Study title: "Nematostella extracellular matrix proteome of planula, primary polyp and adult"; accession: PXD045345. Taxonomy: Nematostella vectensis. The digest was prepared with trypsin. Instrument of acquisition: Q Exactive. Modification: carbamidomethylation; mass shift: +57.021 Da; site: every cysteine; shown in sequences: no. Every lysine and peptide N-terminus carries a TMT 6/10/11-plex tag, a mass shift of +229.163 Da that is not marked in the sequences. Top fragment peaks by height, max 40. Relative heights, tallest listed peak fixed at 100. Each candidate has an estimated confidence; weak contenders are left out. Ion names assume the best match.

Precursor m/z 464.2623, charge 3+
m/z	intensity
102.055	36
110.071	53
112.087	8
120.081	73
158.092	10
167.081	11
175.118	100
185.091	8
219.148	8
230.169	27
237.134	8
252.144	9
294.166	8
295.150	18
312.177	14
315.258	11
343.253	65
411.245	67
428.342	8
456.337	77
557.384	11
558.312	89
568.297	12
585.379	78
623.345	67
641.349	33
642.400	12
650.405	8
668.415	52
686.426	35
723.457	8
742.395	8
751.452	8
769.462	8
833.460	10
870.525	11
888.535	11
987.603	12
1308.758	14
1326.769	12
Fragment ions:
| m/z | ion |
|---|---|
| 175.12 | y1 |
| 558.31 | y4 |
| 585.38 | b3 |
| 456.34 | b2 |
| 120.08 | imm(F) |
| 411.25 | y3 |
| 343.25 | b1 |
| 110.07 | imm(H) |
| 668.42 | b4-H2O |
| 102.06 | imm(E) |
| 686.43 | b4 |
| 641.35 | y5-CH4SO |
| 230.17 | whole tag |
| 295.15 | y2-NH3 |
| 312.18 | y2 |
| 557.38 | a3 |
| 315.26 | a1 |
| 158.09 | y1-NH3 |
| 833.46 | b5 |
| 742.40 | y6-CH4SO |
| 294.17 | y2-H2O |
| 428.34 | a2 |
| 112.09 | imm(R-NH3) |
| 237.13 | internal VH |
| 769.46 | b5-CH4SO |
Potential peptides: {"LLETM[+15.9949]FVHR": 0.99}
PTMs: oxidation on M5
Molecular formula: C60[13C]4H104N15[15N]O16S
Calculated monoisotopic mass: 1389.7641 Da
Mass error: +0.7 ppm
Share of listed intensity explained: 81%
Backbone bonds with an ion: 8 of 8
Observed mass: 1389.765 Da